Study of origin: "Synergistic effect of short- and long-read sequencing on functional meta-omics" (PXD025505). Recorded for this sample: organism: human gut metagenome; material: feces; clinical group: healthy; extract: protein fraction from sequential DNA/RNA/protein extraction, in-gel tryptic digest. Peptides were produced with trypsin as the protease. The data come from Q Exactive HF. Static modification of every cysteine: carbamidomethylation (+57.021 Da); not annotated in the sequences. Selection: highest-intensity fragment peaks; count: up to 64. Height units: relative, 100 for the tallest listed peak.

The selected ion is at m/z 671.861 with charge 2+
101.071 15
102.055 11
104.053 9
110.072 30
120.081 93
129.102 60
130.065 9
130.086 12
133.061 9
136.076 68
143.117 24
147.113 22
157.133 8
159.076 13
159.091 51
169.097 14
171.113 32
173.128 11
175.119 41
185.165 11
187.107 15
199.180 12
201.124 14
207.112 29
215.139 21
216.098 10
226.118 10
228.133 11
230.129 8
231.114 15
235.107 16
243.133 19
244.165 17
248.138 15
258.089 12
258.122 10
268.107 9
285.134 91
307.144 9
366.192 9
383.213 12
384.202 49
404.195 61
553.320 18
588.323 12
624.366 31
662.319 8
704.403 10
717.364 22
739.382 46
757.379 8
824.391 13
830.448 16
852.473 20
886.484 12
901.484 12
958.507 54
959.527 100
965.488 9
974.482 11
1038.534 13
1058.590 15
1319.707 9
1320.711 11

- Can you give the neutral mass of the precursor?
  1341.707 Da, i.e. (m/z − 1.00728) × 2.

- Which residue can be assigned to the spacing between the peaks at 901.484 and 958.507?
  Gap 57.023: glycine (G), residue mass 57.021.

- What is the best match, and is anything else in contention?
  GLDVGAIEYIHR
Probability correct: 95%

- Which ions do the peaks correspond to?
  y1 +R = 175.119, y4 +YIH = 588.323, y5 +E = 717.364, y6 +I = 830.448, y7 +A = 901.484, y8 +G = 958.507, b2 +GL = 171.113, a2 = 143.117, int. VGA = 228.133, imm E = 102.055, imm H = 110.072, imm Y = 136.076

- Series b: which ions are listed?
  b2.

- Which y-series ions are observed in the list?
  y1, y4, y5, y6, y7 and y8.

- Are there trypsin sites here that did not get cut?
  None.

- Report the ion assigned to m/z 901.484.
  The annotation at m/z 901.484 is y7, which stands for the last 7 residues (AIEYIHR), charge 1+.